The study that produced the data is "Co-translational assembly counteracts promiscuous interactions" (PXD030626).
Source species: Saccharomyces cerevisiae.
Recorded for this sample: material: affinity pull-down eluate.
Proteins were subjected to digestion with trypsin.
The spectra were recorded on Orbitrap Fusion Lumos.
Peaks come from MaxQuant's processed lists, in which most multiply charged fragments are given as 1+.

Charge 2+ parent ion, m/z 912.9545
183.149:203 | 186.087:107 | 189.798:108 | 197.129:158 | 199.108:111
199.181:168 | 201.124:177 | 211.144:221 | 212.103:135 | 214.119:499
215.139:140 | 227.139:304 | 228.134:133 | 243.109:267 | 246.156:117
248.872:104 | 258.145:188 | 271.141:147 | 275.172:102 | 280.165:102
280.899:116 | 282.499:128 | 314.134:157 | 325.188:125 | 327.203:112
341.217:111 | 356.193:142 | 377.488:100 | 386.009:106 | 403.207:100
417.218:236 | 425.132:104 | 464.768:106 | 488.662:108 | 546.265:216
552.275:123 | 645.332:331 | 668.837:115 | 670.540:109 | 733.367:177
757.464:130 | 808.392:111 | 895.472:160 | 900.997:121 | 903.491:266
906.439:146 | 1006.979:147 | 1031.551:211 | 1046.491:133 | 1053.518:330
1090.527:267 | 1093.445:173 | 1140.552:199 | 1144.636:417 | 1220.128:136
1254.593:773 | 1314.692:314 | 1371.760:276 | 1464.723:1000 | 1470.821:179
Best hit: VNFPLNSFNFVENQR (very strong, 99%)
Chemical formula: C83H121N23O24; Calculated mass: 1823.8955 Da; Precursor mass error: -0.6 ppm; Backbone bonds with an ion: 9 of 14; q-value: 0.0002; From protein: Outer kinetochore KNL1 complex subunit SPC105 (SPC105, P53148); Position in protein: 480-494; Measured neutral mass: 1823.894 Da; Order not fixed by the main ion series: V1-N2, P4-L5, N9-F10, N13-R15
Peaks accounted for:
183.149:203 "n/a" | 186.087:107 "n/a" | 189.798:108 "n/a" | 197.129:158 "n/a" | 199.108:111 "n/a"
199.181:168 "n/a" | 201.124:177 "n/a" | 211.144:221 "n/a" | 212.103:135 "n/a" | 214.119:499 "b2"
215.139:140 "n/a" | 227.139:304 "n/a" | 228.134:133 "n/a" | 243.109:267 "n/a" | 246.156:117 "n/a"
248.872:104 "n/a" | 258.145:188 "n/a" | 271.141:147 "n/a" | 275.172:102 "n/a" | 280.165:102 "n/a"
280.899:116 "n/a" | 282.499:128 "n/a" | 314.134:157 "n/a" | 325.188:125 "internal PLN" | 327.203:112 "n/a"
341.217:111 "n/a" | 356.193:142 "n/a" | 377.488:100 "n/a" | 386.009:106 "n/a" | 403.207:100 "n/a"
417.218:236 "y3" | 425.132:104 "n/a" | 464.768:106 "n/a" | 488.662:108 "n/a" | 546.265:216 "y4"
552.275:123 "n/a" | 645.332:331 "y5" | 668.837:115 "n/a" | 670.540:109 "n/a" | 733.367:177 "n/a"
757.464:130 "n/a" | 808.392:111 "n/a" | 895.472:160 "n/a" | 900.997:121 "n/a" | 903.491:266 "n/a"
906.439:146 "y7" | 1006.979:147 "n/a" | 1031.551:211 "n/a" | 1046.491:133 "n/a" | 1053.518:330 "y8"
1090.527:267 "n/a" | 1093.445:173 "n/a" | 1140.552:199 "y9" | 1144.636:417 "n/a" | 1220.128:136 "n/a"
1254.593:773 "y10" | 1314.692:314 "n/a" | 1371.760:276 "n/a" | 1464.723:1000 "y12" | 1470.821:179 "n/a"